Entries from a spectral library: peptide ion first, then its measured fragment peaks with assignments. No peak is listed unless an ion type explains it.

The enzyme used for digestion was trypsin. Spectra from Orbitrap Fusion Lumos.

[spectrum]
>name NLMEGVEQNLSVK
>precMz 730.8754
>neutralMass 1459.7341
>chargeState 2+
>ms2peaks
mz=101.0708 int=7 (imm. Q)
mz=104.0528 int=19 (imm. M)
mz=129.1021 int=14 (y1-H2O)
mz=147.1127 int=11 (y1)
mz=183.1123 int=15 (int LS-H2O)
mz=200.1391 int=100 (a2)
mz=201.1244 int=6 (int LS)
mz=228.1339 int=44 (b2)
mz=233.0960 int=6 (int ME-CO)
mz=246.1803 int=5 (y2)
mz=261.0899 int=13 (int ME)
mz=318.1116 int=10 (int MEG)
mz=333.2132 int=15 (y3)
mz=342.1460 int=6 (b3-NH3)
mz=359.1738 int=27 (b3)
mz=446.2974 int=7 (y4)
mz=688.3956 int=14 (y6)
mz=817.4406 int=33 (y7)
mz=916.5103 int=9 (y8)
mz=973.5300 int=58 (y9)
mz=1084.5601 int=13 (y10-H2O)
mz=1102.5717 int=43 (y10)
mz=1233.6124 int=37 (y11)
Assignment confidence: confident

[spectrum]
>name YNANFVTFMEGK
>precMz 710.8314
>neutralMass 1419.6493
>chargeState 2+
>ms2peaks
mz=120.0806 int=18 (imm. F)
mz=129.1021 int=13 (y1-H2O)
mz=130.0861 int=3 (y1-NH3)
mz=136.0755 int=100 (imm. Y)
mz=147.1125 int=5 (y1)
mz=158.0923 int=5 (int NA-CO)
mz=186.0873 int=14 (int NA)
mz=186.1234 int=7 (y2-H2O)
mz=204.1340 int=25 (y2)
mz=234.1231 int=4 (int NF-CO)
mz=249.1232 int=7 (int TF)
mz=250.1185 int=13 (a2)
mz=261.0872 int=23 (b2-NH3)
mz=262.1181 int=5 (int NF)
mz=278.1132 int=64 (b2)
mz=300.1302 int=5 (int NAN)
mz=315.1660 int=21 (y3-H2O)
mz=318.1103 int=3 (int MEG)
mz=330.1813 int=7 (int FVT-H2O)
mz=332.1234 int=5 (b3-NH3)
mz=348.1918 int=7 (int FVT)
mz=349.1498 int=14 (b3)
mz=361.1882 int=3 (int NFV)
mz=380.1635 int=7 (int TFM)
mz=408.1599 int=3 (int FME)
mz=447.1969 int=4 (int NANF)
mz=464.2169 int=32 (y4)
mz=509.2055 int=4 (int TFME)
mz=610.2620 int=4 (b5)
mz=611.2839 int=27 (y5)
mz=694.3170 int=6 (y6-H2O)
mz=811.3992 int=38 (y7)
mz=958.4677 int=25 (y8)
mz=1055.4818 int=4 (y9-NH3)
mz=1072.5116 int=19 (y9)
mz=1143.5453 int=15 (y10)
mz=1257.5887 int=6 (y11)
Assignment confidence: confident